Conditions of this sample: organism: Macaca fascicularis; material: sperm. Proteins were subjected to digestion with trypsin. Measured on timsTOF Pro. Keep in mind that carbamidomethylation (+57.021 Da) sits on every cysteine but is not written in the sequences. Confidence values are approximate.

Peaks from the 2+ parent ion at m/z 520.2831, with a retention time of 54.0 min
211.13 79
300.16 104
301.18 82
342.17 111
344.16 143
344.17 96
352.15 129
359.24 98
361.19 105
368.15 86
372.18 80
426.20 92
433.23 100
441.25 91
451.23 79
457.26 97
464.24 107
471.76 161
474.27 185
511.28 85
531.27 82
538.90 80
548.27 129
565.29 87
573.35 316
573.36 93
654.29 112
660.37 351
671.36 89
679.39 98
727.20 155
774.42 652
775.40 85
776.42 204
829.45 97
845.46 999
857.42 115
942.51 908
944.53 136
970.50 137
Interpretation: PPANSVLWR
Confidence: 0.99
Lower-ranked matches: nothing close
Modifications: none
Chemical formula: C48H74N14O12
Calculated mass: 1038.5611 Da
Share of listed intensity explained: 56%
Backbone bonds with an ion: 7 of 8
Neutral mass: 1038.552 Da
Assigned peaks:
845.46	y7
942.51	y8
774.42	y6
660.37	y5
573.35	y4
474.27	y3
471.76	y8(2+)
361.19	y2
457.26	y3-17
344.17	y2-17
511.28	prec-18(2+)